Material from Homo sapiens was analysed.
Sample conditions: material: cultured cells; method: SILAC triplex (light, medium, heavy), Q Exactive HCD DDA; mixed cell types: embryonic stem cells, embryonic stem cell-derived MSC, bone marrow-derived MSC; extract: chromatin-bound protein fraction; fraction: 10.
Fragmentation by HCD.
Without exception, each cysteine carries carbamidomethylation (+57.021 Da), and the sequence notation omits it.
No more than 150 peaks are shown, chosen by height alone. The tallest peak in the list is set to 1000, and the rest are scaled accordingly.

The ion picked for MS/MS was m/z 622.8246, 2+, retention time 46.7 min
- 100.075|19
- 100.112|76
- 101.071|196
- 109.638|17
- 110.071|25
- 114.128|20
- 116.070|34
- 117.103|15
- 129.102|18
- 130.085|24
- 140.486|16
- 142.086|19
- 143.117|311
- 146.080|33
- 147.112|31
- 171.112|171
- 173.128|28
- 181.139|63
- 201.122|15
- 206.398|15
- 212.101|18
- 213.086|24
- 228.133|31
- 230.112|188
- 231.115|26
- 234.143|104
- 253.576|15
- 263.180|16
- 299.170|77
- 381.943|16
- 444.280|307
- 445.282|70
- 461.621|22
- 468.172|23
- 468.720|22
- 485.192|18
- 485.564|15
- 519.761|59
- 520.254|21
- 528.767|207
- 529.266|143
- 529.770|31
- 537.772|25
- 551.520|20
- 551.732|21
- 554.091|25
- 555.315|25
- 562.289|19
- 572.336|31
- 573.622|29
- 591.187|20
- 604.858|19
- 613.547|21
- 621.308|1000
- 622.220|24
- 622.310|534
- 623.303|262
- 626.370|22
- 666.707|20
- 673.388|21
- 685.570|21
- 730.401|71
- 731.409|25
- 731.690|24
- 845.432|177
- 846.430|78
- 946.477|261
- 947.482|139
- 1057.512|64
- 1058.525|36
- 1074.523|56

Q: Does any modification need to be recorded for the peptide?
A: Yes. Mods: deamidation on N5.

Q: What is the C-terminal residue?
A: Lysine, i.e. K.

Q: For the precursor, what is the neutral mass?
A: Taking the proton mass 1.00728 off the m/z and then multiplying by 2 gives 1243.635 Da.

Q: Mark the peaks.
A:
immonium Q 101.071
y1-H2O 129.102
y1-NH3 130.085
a2 143.117
y1 147.112
b2 171.112
internal-LS-CO 173.128
internal-LS 201.122
internal-QT-H2O 212.101
internal-VQ 228.133
internal-QT 230.112
internal-QT iso1 231.115
y2 234.143
b3 299.170
y4 444.280
y4 iso1 445.282
y10-H2O^2+ 528.767
y10-H2O^2+ iso1 529.266
y10-H2O^2+ iso2 529.770
y10^2+ 537.772
y5-NH3 555.315
y5 572.336
y6 673.388
y7 730.401
y7 iso1 731.409
y8 845.432
y8 iso1 846.430
y9 946.477
y9 iso1 947.482
y10-NH3 1057.512

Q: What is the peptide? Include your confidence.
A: {"AVQTN[+0.9840]GTQPLSK": 0.99}